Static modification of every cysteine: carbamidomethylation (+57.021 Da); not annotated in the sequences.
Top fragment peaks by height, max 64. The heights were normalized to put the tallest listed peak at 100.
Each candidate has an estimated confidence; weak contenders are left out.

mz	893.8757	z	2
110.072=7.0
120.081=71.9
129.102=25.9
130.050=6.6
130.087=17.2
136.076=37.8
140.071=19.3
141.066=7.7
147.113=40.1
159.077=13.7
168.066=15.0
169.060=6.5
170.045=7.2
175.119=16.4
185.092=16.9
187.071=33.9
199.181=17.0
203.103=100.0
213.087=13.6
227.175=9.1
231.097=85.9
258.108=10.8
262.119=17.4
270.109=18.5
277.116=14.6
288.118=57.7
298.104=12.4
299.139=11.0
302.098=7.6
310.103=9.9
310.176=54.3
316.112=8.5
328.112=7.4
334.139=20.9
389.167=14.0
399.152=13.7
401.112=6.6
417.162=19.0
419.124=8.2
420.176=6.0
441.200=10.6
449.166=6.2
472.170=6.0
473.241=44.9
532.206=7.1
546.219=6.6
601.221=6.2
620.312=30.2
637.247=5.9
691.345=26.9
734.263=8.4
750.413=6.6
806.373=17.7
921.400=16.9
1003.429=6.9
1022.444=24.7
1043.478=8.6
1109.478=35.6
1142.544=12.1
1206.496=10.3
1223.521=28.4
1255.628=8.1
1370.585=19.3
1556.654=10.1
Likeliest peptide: TEGEFNSTDDAFYYK (confidence 99%)
Mods: none
Calculated monoisotopic mass: 1785.7370 Da
Share of listed intensity explained: 79%
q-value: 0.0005
Protein match: Uncharacterized protein LOC118268831 (LOC118268831, A0A9R0D453)
Residues: 767-781
Precursor neutral mass: 1785.737 Da
Order taken from the database: T1-E2
Identified fragments:
y1 +K: 147.113
y2 +Y: 310.176
y3 +Y: 473.241
y4 +F: 620.312
y5 +A: 691.345
y6 +D: 806.373
y7 +D: 921.400
y8 +T: 1022.444
y9 +S: 1109.478
y10 +N: 1223.521
y11 +F: 1370.585
y13 +GE: 1556.654
b2 +TE: 231.097
b3 +G: 288.118
b4 +E: 417.162
y1-H2O: 129.102
y1-NH3: 130.087
y10-NH3: 1206.496
b2-H2O: 213.087
b3-H2O: 270.109
b4-H2O: 399.152
b5-H2O: 546.219
a2: 203.103
a4: 389.167
int EG-CO: 159.077
int EG-H2O: 169.060
int EG: 187.071
int FN: 262.119
int EF: 277.116
int EGE-H2O: 298.104
int DDA: 302.098
int EGE: 316.112
int GEF: 334.139
int DDAF: 449.166
imm F: 120.081
imm Y: 136.076

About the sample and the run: Organisms in this study: Spodoptera frugiperda and Trichoplusia ni. Sample details: strain: Sf21; material: cells; extract: tryptic peptides, high pH reversed-phase prefractionated; method: MaxQuant Andromeda peak list, HCD FTMS. Cleaved with trypsin. These are deconvoluted peaks, so an ion of higher charge, the precursor included, can appear at its 1+ m/z.